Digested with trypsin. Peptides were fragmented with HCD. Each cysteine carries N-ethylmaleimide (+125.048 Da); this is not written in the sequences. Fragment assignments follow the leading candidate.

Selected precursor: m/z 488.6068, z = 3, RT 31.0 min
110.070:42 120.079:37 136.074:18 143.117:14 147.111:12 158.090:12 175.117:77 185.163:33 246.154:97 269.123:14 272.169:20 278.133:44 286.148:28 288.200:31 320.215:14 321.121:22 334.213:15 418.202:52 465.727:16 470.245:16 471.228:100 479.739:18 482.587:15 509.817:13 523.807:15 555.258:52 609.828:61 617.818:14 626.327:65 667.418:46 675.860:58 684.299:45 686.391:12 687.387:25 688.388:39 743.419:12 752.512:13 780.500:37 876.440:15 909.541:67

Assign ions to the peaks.
y2 at 246.154 | y1 at 175.117 | b8 at 909.541 | y11^2+ at 626.327 | b11^2+ at 609.828 | y12^2+ at 675.860 | y5 at 555.258 | y4 at 418.202 | b6 at 667.418 | y6 at 684.299 | y5^2+ at 278.133 | Imm-H at 110.070 | b7 at 780.500 | a2 at 185.163 | b9^2+ at 523.807 | b6^2+ at 334.213 | y11-17^2+ at 617.818 | a7 at 752.512 | y1-17 at 158.090

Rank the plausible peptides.
IVLRNAIEHGDAR (confident)